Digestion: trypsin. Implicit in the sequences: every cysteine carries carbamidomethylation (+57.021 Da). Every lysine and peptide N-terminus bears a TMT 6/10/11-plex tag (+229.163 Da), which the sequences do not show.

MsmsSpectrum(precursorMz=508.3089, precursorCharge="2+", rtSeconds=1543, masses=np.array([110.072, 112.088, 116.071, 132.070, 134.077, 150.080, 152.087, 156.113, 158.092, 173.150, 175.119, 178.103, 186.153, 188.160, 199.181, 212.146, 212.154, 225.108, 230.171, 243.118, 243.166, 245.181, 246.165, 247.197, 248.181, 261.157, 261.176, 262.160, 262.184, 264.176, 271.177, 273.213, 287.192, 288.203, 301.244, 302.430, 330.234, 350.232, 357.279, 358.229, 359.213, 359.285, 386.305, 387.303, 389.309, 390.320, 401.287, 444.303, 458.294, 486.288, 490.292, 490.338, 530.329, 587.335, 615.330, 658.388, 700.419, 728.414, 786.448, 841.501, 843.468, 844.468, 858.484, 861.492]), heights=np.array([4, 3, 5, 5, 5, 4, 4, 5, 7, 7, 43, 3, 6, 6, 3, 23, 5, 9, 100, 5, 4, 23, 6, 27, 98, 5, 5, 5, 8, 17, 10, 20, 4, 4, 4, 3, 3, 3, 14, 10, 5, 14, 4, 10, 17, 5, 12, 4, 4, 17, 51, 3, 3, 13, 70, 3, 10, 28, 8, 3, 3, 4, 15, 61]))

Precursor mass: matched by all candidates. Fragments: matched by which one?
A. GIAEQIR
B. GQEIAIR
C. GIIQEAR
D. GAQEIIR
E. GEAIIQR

Choice D (GAQEIIR).

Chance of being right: 99%
Assigned peaks: {"112.088": "immonium R-NH3", "158.092": "y1-NH3", "175.119": "y1", "230.171": "tag ion", "271.177": "y2-NH3", "287.192": "b1", "288.203": "y2", "330.234": "a2", "358.229": "b2", "401.287": "y3", "458.294": "a3", "486.288": "b3", "530.329": "y4", "587.335": "a4", "615.330": "b4", "658.388": "y5", "700.419": "a5", "728.414": "b5", "841.501": "b6"}